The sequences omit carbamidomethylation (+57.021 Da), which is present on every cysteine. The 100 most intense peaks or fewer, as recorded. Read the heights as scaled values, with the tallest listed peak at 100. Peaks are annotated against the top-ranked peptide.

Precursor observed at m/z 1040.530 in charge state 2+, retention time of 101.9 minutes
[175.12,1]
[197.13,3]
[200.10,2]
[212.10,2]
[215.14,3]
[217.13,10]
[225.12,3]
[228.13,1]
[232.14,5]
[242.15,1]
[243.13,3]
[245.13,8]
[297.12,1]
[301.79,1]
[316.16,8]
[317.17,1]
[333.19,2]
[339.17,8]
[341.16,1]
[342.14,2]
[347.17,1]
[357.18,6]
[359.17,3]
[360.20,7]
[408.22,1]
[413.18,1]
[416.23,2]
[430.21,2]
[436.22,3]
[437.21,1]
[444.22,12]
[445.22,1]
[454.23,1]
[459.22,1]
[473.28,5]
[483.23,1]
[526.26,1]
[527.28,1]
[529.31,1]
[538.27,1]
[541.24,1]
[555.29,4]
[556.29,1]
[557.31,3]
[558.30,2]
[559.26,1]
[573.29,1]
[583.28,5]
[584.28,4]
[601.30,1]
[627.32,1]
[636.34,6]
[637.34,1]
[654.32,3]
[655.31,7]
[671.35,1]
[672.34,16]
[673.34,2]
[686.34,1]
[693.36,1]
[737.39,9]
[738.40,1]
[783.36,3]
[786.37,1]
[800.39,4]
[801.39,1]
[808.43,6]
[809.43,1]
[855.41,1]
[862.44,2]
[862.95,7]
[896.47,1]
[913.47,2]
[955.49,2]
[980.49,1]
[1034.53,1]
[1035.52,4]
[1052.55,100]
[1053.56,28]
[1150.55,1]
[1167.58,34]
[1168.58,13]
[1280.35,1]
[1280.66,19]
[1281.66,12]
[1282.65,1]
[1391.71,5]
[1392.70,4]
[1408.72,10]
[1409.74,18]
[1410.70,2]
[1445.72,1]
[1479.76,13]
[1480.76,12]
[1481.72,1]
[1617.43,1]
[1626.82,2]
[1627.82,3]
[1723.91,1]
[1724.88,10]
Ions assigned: y1 +R = 175.12; y2 +G = 232.14; y3 +Q = 360.20; y4 +I = 473.28; y5 +Y = 636.34; y6 +T = 737.39; y7 +A = 808.43; y8 +F = 955.49; y9 +P = 1052.55; y10 +D = 1167.58; y11 +L = 1280.66; y12 +Q = 1408.72; y13 +A = 1479.76; y14 +F = 1626.82; y15 2+ +P = 862.44; b2 +EL = 243.13; b3 +N = 357.18; b4 +P = 454.23; b5 +F = 601.30; b6 +A = 672.34; b7 +Q = 800.39; b8 +L = 913.47; y9-H2O = 1034.53; y9-NH3 = 1035.52; y10-NH3 = 1150.55; y12-NH3 = 1391.71; b2-H2O = 225.12; b3-H2O = 339.17; b4-H2O = 436.22; b4-NH3 = 437.21; b6-H2O = 654.32; b6-NH3 = 655.31; b7-NH3 = 783.36; a2 = 215.14; internal-AQ = 200.10; internal-NP = 212.10; internal-PF-CO = 217.13; internal-LN = 228.13; internal-QL = 242.15; internal-PF = 245.13; internal-PFA = 316.16; internal-FAQ = 347.17; internal-NPF = 359.17; internal-NPFA = 430.21; internal-PFAQ = 444.22; internal-FATY = 483.23; internal-PFAQL = 557.31; internal-PFATYI = 693.36; internal-PFA 13C = 317.17; internal-PFAQ 13C = 445.22; b6 13C = 673.34; y6 13C = 738.40; b7 13C = 801.39; y7 13C = 809.43; y9 13C = 1053.56; y10 13C = 1168.58; y11 13C = 1281.66; y13 13C = 1480.76; y14 13C = 1627.82
Sequence: ELNPFAQLDPFATYIQGR
Probability: 0.99
Modified residues: none; Molecular formula: C96H142N24O28; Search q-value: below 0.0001; Measured neutral mass: 2079.045 Da; Residues whose order the peaks leave open: E1-L2

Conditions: Organism(s): Sordaria macrospora. Sample details: strain: R19027 (wild type); genotype: wild type; genome: PRJNA391581; material: mycelium; time: 7 days; medium: BMM liquid medium; method: trypsin digestion, pH 8. Protein digestion was performed with trypsin.